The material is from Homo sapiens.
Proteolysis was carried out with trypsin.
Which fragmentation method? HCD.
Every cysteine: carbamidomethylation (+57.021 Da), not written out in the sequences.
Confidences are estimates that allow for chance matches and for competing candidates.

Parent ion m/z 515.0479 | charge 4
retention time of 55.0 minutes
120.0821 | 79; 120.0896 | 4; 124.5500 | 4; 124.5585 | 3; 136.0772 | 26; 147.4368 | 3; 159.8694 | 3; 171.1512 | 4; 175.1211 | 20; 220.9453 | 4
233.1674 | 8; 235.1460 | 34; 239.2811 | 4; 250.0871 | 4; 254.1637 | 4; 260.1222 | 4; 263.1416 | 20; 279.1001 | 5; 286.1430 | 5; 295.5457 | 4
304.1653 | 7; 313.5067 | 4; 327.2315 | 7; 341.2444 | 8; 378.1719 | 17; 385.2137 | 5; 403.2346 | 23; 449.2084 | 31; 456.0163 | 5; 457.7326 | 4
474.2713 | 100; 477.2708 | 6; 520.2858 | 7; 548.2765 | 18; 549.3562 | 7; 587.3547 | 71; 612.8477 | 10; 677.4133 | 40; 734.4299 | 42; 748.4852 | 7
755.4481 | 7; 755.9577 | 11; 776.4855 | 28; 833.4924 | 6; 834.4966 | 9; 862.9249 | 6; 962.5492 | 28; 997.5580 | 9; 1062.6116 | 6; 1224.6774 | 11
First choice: VYDAVPRPVVQVFIAVER 99%
Modifications: none; Calculated monoisotopic mass: 2056.1469 Da; Precursor error: +7.5 ppm; Share of listed intensity explained: 77%; Bond coverage: 12 of 17; Taxon: Homo sapiens; Stretches of unproven order: V1-Y2, P6-V9, V10-Q11
Peak assignments:
175.1211,y1
304.1653,y2
403.2346,y3
474.2713,y4
587.3547,y5
734.4299,y6
833.4924,y7
755.4481,y13^2
263.1416,b2
378.1719,b3
449.2084,b4
548.2765,b5
997.5580,b9
1224.6774,b11
612.8477,b11^2
235.1460,a2
520.2858,a5
254.1637,PR internal
279.1001,YD internal
286.1430,DAV internal
549.3562,PRPVV internal
677.4133,PRPVVQ internal
120.0821,Imm-F
136.0772,Imm-Y